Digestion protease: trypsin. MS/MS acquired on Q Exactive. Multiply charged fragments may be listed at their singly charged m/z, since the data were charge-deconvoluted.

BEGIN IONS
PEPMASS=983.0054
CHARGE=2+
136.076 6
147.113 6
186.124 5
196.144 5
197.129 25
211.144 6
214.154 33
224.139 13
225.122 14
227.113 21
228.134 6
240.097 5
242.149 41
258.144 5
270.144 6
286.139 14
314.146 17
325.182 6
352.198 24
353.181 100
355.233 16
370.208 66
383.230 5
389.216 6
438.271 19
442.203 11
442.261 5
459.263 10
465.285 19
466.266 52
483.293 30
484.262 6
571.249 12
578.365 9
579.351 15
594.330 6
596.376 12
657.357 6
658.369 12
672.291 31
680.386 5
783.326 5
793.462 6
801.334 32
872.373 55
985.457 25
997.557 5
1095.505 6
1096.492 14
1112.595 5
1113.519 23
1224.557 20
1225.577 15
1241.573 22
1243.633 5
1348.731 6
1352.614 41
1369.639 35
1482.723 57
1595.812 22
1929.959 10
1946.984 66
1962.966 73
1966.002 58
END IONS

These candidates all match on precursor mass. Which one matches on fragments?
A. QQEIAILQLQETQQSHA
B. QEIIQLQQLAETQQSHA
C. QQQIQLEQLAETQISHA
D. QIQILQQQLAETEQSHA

Candidate D.

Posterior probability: 99%
Assignments: b(3)-NH3 at 353.18, b(3) at 370.21, y(13) at 1482.72, y(8) at 872.37, b(4)-NH3 at 466.27, b(2) at 242.15, y(12)-NH3 at 1352.61, y(12) at 1369.64, a(2) at 214.15, y(7) at 801.33, y(6) at 672.29, b(4) at 483.29, y(9) at 985.46, b(3)-H2O at 352.20, y(10) at 1113.52, y(11) at 1241.57, y(14) at 1595.81, y(2) at 227.11, y(11)-NH3 at 1224.56, b(4)-H2O at 465.29, y(3) at 314.15, int. IQI at 355.23, b(5)-NH3 at 579.35, b(2)-NH3 at 225.12, y(10)-NH3 at 1096.49, b(2)-H2O at 224.14, b(5) at 596.38, y(5) at 571.25, y(4) at 442.20, b(5)-H2O at 578.37, y(10)-H2O at 1095.51, y(7)-H2O at 783.33